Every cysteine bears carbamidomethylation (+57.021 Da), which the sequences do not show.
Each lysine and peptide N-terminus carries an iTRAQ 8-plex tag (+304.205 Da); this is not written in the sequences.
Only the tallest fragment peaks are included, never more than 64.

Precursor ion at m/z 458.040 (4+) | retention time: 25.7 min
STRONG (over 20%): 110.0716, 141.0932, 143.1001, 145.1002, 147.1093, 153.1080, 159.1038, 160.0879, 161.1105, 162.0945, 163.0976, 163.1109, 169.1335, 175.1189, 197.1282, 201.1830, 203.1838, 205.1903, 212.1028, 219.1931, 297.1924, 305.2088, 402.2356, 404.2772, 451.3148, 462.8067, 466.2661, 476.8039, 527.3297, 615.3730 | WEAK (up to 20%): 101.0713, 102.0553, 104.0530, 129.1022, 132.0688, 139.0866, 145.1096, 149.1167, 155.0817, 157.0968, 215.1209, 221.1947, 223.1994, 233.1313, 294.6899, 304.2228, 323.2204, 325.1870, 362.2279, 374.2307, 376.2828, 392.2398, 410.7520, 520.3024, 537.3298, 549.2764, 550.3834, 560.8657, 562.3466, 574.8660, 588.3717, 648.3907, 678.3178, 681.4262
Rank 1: SQKPVMVK
Confidence: 90%
Mods: only the fixed ones
Elemental formula: C61[13C]21H145N20[15N]3O20S
Calculated mass: 1828.1373 Da
Matched intensity: 14%
Cleavages seen: 6 of 7
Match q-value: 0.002
Protein match: Large ribosomal subunit protein eL28 (RPL28, P46779)
Protein's organism: Homo sapiens
Precursor neutral mass: 1828.131 Da
Order not fixed by the main ion series: P4-V5
Marked peaks: 101.0713: Q immonium; 104.0530: M immonium; 392.2398: b1; 451.3148: y1; 476.8039: b3(2+); 520.3024: b2; 550.3834: y2; 574.8660: b5(2+); 681.4262: y3

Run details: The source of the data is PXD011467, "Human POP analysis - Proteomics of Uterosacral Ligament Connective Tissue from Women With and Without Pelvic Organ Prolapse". Sample: Homo sapiens. Sample conditions: material: uterosacral ligament connective tissue. Protease used: trypsin. Run on Q Exactive.